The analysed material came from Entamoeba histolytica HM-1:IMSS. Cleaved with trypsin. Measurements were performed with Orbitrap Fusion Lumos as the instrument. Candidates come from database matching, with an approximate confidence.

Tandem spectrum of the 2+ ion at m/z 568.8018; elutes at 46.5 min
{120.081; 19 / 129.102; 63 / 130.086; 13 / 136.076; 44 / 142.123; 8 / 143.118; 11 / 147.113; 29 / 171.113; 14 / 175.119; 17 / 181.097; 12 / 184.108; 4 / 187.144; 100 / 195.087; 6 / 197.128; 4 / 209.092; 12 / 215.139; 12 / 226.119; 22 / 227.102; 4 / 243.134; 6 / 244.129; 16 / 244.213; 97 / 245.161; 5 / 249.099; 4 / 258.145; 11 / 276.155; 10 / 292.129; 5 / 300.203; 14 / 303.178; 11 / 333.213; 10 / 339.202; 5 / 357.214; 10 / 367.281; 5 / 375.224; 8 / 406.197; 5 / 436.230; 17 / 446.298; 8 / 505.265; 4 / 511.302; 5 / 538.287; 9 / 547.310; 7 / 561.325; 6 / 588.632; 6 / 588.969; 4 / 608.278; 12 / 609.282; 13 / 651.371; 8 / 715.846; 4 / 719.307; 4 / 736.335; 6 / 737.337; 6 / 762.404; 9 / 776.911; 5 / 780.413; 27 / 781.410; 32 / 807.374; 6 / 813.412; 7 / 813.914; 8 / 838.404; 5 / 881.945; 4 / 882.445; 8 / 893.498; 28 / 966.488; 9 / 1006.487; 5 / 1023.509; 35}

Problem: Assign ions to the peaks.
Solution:
147.113	y(1)+ +K
333.213	y(3)+ +SV
446.298	y(4)+ +I
561.325	y(5)+ +D
781.410	y(7)+ +GY
966.488	y(9)+ +GQ
1023.509	y(10)+ +G
171.113	b(2)+ +IG
129.102	y(1)-H2O+
130.086	y(1)-NH3+
1006.487	y(10)-NH3+
143.118	a(2)+
136.076	immonium Y

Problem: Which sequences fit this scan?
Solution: IGGQGYDISVK 99%
Probably mixed in: DKIELYVEK/2 at m/z 568.81, with b(2)+ 244.129, y(2)+ 276.155, b(3)+ 357.214, y(3)+ 375.224, y(4)+ 538.287, y(5)+ 651.371, b(6)+ 762.404, y(6)+ 780.413, y(7)+ 893.498